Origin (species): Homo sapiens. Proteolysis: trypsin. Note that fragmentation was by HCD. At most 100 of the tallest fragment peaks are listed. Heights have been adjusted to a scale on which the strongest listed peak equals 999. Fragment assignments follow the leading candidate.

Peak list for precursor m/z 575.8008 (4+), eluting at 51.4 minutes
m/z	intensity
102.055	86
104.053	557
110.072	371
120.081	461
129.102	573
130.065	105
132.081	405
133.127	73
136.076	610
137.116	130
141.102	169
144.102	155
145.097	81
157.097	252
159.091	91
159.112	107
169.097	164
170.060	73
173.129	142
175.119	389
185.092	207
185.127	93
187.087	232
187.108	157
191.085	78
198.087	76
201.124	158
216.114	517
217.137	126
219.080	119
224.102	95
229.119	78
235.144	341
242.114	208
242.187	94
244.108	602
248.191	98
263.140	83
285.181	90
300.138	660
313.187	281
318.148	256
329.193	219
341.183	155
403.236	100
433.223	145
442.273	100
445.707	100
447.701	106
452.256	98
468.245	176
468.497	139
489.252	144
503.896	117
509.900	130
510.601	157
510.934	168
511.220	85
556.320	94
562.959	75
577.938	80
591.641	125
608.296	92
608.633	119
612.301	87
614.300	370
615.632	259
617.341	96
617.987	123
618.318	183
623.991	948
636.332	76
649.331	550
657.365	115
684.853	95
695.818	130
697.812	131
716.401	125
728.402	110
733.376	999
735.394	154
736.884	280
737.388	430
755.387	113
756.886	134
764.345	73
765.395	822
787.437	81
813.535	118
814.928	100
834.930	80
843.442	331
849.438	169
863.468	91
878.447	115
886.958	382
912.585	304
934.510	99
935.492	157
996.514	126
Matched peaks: imm. E 102.055 | imm. M 104.053 | imm. Y 136.076 | a2 159.112 | b2-H2O 169.097 | y1 175.119 | b2 187.108 | int PSG-H2O 224.102 | int PSG 242.114 | b3-H2O 300.138 | b3 318.148 | int PSGV 341.183 | y13+++ 510.601 | y13+++ isotope 510.934 | y16+++ 591.641 | y17+++ 623.991 | y12++ 736.884 | y12++ isotope 737.388 | y13-NH3++ 756.886 | y13++ 765.395 | y14++ 814.928 | y15-NH3++ 834.930 | y15++ 843.442 | y16-NH3++ 878.447 | y16++ 886.958 | y17++ 935.492
Top candidate: VSMLPSGVGPEYAERPEVARR (99%)
PTMs: none
Calculated mass: 2299.1743 Da
Mass error: -0.1 ppm
Explained intensity: 37%
Protein match: Rho guanine nucleotide exchange factor 18 (ARHGEF18, Q6ZSZ5)
Organism: Homo sapiens
Observed mass: 2299.174 Da